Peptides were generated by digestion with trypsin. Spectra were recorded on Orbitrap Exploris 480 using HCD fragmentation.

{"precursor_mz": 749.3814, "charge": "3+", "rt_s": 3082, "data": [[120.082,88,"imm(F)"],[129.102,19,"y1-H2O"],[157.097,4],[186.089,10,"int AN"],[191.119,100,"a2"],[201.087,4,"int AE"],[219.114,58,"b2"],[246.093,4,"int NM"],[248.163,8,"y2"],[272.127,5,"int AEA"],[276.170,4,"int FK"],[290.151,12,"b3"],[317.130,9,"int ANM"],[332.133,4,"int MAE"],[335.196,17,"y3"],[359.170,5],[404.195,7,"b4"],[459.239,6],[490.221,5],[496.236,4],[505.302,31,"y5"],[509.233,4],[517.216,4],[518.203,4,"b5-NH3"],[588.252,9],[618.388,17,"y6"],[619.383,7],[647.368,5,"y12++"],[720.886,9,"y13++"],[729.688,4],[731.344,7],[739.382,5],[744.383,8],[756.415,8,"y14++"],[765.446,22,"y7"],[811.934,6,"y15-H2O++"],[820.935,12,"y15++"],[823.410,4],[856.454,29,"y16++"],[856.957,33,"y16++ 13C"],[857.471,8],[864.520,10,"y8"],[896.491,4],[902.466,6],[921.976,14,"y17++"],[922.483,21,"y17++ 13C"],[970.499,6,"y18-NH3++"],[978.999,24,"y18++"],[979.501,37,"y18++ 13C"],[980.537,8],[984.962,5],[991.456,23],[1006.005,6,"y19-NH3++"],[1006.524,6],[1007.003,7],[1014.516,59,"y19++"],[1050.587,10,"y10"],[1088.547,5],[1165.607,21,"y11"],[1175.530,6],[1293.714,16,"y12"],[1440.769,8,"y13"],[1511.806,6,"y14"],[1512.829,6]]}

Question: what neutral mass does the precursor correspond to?
2245.122 Da, the result of (m/z minus 1.00728) times 3.

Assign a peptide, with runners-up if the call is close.
1. AFANMAEAFKDADVFLGLSTK - secure, 99%

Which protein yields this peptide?
Malate dehydrogenase (C3Y92_04735, A0A4P6HIF0, Solidesulfovibrio carbinolicus), residues 244 to 264.

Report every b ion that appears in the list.
b2, b3 and b4.